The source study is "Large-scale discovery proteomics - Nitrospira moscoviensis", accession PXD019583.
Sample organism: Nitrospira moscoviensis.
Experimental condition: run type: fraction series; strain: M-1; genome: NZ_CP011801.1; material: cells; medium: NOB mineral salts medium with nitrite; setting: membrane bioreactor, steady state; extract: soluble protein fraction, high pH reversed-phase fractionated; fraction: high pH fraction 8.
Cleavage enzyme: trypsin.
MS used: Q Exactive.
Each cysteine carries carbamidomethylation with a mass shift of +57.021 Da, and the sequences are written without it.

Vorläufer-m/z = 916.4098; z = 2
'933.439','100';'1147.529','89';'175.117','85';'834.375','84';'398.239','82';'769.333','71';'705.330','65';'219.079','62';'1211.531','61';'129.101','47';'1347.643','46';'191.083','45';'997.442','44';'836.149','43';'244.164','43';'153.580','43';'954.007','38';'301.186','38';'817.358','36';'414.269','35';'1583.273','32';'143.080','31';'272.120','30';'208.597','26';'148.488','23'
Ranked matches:
* SMTTSLDVVEGM[Oxidation]QFDR, very likely, 90%
Monoisotopic mass: 1830.8128 Da; Share of listed intensity explained: 58%; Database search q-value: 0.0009; From protein: Chaperonin GroEL (groEL, A0A0K2G9S5); Organism: Nitrospira moscoviensis
What each peak is:
y8-CH4SO	933.439
y10-CH4SO	1147.529
y1	175.117
y7-CH4SO	834.375
y6	769.333
y6-CH4SO	705.330
b2	219.079
y10	1211.531
y12-CH4SO	1347.643
a2	191.083
y8	997.442